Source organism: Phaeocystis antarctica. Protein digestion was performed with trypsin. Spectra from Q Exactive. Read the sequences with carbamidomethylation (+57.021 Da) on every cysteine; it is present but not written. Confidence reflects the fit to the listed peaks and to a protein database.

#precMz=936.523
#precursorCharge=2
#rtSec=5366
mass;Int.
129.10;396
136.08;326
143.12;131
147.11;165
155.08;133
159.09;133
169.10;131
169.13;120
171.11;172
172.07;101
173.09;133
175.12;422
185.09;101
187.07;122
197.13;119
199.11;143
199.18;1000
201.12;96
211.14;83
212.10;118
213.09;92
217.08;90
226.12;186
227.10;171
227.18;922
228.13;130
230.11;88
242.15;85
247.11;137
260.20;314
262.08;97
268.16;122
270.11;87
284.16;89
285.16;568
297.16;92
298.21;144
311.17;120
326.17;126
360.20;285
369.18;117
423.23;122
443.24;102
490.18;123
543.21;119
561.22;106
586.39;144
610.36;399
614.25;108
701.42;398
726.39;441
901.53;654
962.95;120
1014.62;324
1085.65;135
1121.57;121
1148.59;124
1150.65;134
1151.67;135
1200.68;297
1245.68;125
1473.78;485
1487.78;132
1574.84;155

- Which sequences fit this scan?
  LIATGSEDALSIDNVILK
Match confidence: 0.99
Runners-up: nothing close

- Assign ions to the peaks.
  129.10 = y1-H2O+ | 147.11 = y1+ | 199.18 = a2+ | 212.10 = internal ATG-H2O | 227.18 = b2+ | 230.11 = internal ATG | 260.20 = y2+ | 298.21 = b3+ | 586.39 = y5+ | 701.42 = y6+ | 901.53 = y8+ | 1014.62 = y9+ | 1085.65 = y10+ | 1200.68 = y11+ | 1473.78 = y14+ | 1574.84 = y15+

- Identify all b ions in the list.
  b2 and b3.

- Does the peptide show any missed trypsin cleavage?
  No missed sites.

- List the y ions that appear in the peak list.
  y1, y2, y5, y6, y8, y9, y10, y11, y14 and y15.